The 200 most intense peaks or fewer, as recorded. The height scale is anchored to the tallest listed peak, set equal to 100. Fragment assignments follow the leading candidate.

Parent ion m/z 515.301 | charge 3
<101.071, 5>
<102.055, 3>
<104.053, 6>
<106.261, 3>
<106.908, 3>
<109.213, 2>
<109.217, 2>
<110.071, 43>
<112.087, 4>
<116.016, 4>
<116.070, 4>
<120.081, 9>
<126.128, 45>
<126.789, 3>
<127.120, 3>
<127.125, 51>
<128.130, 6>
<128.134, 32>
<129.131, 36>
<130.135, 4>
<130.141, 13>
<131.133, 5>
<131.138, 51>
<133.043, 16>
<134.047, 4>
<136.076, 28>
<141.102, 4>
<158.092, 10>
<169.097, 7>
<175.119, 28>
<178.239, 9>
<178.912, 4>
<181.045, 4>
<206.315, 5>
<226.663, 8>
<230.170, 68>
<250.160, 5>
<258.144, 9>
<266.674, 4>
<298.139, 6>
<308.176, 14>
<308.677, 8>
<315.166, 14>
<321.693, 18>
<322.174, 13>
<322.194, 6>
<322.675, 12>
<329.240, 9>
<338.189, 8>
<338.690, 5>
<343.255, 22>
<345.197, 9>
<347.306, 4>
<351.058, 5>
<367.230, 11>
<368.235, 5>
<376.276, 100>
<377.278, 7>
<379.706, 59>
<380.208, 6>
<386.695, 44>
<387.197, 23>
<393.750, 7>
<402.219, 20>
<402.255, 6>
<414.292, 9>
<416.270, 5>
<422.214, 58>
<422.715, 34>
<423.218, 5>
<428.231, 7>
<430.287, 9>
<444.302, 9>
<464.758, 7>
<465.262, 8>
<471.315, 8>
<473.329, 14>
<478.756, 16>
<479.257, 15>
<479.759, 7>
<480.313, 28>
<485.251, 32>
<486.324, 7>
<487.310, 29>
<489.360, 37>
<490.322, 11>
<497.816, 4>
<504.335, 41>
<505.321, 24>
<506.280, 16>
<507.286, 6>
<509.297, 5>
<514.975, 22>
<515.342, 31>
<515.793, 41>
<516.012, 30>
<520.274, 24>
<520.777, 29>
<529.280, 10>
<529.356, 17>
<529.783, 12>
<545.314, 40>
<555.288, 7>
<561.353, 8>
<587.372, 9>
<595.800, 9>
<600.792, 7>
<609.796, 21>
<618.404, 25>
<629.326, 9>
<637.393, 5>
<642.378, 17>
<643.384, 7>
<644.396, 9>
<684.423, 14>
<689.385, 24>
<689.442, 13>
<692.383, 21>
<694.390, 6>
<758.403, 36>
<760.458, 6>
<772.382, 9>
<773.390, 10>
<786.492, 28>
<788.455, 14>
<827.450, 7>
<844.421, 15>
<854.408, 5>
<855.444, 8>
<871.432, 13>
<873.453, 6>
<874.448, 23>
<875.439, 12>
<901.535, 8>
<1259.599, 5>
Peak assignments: y1 = 376.276, y2 = 489.360, y3 = 618.404, y4 = 689.442, y5 = 786.492, y5^2 = 393.750, b1 = 343.255, b2 = 480.313, b4 = 758.403, b4^2 = 379.706, b5^2 = 428.231, precursor-H2O^3 = 509.297, internal PAE = 298.139, Imm-E = 102.055, Imm-H = 110.071, Imm-Y = 136.076, cleaved tag = 230.170, reporter ion = 126.128, reporter ion = 127.120, reporter ion = 127.125, reporter ion = 128.130, reporter ion = 128.134, reporter ion = 129.131, reporter ion = 130.135, reporter ion = 130.141, reporter ion = 131.133, reporter ion = 131.138, y1+i = 377.278, b4^2+i = 380.208
Top candidate: (+229.16)-LHYDPAELK(+229.16), 99%
Modifications: a TMT 6/10/11-plex tag on the N-terminus and a TMT 6/10/11-plex tag on K9; Calculated monoisotopic mass: 1542.8812 Da; Backbone bonds with an ion: 7 of 8; From protein: Phosphorylase b kinase regulatory subunit (PHKA2, A0ABI7VY37); Taxon: Felis catus; Measured neutral mass: 1542.881 Da

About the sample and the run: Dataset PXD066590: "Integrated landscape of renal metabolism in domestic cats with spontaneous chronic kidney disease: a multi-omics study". Source species: Felis catus. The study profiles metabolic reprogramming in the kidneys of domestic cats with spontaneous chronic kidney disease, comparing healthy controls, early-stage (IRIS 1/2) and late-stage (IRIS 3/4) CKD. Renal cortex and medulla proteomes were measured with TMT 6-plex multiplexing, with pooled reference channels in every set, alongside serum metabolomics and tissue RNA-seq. Recorded for this sample: material: kidney medulla. The proteins were cleaved with trypsin. Acquisition was done on Orbitrap Fusion Lumos.